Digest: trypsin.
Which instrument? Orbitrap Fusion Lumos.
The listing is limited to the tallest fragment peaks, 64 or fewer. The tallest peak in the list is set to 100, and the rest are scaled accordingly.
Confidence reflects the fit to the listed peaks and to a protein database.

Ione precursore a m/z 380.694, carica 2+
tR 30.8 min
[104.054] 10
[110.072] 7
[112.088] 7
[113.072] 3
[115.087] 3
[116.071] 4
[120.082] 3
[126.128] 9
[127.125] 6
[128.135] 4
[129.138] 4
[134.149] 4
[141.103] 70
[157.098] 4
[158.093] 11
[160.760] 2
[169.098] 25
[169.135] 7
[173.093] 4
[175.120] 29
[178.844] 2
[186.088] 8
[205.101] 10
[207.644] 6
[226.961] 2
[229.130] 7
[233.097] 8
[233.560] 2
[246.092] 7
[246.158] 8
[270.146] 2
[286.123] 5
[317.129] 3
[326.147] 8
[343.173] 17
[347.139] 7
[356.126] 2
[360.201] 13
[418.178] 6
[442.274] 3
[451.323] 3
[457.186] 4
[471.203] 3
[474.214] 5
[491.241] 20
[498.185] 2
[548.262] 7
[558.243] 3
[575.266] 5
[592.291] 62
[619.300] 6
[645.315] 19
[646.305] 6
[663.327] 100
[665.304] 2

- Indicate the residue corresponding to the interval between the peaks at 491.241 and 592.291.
  Gap: 101.050 | Match: threonine (T) | Residue mass: 101.048

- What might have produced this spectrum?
  - PATMNAR (prob. 99%)

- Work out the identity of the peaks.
  104.054 -> imm(M); 112.088 -> imm(R-NH3); 141.103 -> a2; 158.093 -> y1-NH3; 169.098 -> b2; 173.093 -> internal AT; 175.120 -> y1; 186.088 -> internal NA; 205.101 -> internal TM-CO; 229.130 -> y2-NH3; 233.097 -> internal TM; 246.092 -> internal MN; 246.158 -> y2; 270.146 -> b3; 317.129 -> internal MNA; 343.173 -> y3-NH3; 347.139 -> internal TMN; 360.201 -> y3; 418.178 -> internal ATMN; 474.214 -> y4-NH3; 491.241 -> y4; 575.266 -> y5-NH3; 592.291 -> y5; 645.315 -> y6-H2O; 646.305 -> y6-NH3; 663.327 -> y6